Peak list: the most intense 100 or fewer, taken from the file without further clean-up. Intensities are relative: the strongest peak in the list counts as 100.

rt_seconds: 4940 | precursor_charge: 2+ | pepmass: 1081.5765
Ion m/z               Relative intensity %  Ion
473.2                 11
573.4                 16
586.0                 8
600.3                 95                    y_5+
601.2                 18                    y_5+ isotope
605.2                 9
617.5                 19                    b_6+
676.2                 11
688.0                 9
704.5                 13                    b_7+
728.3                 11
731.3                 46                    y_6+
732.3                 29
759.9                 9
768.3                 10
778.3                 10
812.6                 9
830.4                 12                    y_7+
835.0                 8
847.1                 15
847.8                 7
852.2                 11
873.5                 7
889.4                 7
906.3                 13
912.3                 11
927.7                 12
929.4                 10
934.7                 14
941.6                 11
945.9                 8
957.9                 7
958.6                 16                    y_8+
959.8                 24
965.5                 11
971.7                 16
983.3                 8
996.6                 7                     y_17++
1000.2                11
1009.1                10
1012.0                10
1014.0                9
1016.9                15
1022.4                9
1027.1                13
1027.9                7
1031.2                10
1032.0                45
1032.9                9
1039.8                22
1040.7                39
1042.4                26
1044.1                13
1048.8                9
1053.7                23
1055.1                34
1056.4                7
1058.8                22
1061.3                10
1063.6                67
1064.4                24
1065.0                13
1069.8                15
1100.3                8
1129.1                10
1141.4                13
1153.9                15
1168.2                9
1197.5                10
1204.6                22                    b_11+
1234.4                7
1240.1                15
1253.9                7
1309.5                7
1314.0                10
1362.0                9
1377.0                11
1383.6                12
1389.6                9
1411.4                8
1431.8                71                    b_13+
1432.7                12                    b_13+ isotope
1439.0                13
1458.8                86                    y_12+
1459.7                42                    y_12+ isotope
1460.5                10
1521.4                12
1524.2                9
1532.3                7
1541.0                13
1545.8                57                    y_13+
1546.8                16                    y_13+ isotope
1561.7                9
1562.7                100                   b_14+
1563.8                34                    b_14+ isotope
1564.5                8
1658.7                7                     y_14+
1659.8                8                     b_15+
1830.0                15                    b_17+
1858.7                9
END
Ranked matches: {"AVVYALSPFQQQVMPGLWK": 0.99}
Formula: C103H156N24O25S; Monoisotopic mass: 2161.1394 Da; Backbone bonds with an ion: 10 of 18; Measured neutral mass: 2161.138 Da; Order not fixed by the main ion series: A1-V2, V3-A5, P8-Q11, G16-L17, W18-K19

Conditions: Cleaved with trypsin. How were the ions fragmented? By CID. Fragments were measured at unit resolution, so match them within 0.5 m/z.